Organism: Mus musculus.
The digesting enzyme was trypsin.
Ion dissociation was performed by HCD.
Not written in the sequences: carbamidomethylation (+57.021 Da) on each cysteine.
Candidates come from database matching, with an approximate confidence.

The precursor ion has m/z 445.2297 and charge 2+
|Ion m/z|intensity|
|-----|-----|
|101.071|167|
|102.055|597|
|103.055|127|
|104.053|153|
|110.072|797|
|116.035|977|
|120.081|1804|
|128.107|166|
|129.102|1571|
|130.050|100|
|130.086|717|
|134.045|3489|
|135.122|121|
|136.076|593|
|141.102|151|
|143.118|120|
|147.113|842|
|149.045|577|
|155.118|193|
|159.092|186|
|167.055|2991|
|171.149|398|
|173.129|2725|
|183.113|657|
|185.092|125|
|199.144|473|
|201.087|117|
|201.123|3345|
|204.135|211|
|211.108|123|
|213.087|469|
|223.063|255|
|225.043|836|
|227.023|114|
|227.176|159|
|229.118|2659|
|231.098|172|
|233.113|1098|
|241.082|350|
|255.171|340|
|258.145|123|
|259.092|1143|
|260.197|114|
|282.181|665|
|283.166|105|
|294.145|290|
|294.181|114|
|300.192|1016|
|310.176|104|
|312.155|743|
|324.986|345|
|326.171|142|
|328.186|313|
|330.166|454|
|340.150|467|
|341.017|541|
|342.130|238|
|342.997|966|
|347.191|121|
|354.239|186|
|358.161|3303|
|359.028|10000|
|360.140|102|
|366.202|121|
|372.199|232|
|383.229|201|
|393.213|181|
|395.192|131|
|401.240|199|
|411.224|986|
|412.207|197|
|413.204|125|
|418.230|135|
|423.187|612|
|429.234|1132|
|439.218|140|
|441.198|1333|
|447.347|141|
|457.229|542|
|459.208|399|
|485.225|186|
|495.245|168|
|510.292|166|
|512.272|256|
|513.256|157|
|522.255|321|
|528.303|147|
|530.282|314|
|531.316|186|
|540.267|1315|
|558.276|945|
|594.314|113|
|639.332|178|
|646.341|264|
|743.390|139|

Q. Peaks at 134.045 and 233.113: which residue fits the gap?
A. Gap 99.068: valine (V), residue mass 99.068.

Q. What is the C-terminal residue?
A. D, aspartate.

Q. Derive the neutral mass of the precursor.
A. Take the m/z, subtract 1.00728, multiply what remains by 2, and you get 888.445 Da.

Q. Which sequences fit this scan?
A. TVVEEVVD (0.99)

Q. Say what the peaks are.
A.
102.055  E immonium
116.035  y1-H2O
134.045  y1
173.129  a2
183.113  b2-H2O
201.123  b2
233.113  y2
282.181  b3-H2O
300.192  b3
310.176  int. VVE-H2O
328.186  int. VVE
340.150  int. VEE-H2O
358.161  int. VEE
401.240  a4
411.224  b4-H2O
429.234  b4
457.229  int. VVEE
530.282  a5
540.267  b5-H2O
558.276  b5
639.332  b6-H2O

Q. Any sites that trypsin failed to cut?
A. None.

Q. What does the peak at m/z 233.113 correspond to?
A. m/z 233.113 is labelled y2, which refers to the last 2 residues (VD), charge 1+.

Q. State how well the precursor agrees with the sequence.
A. Theoretical m/z = 445.2293, thus error = +0.9 ppm.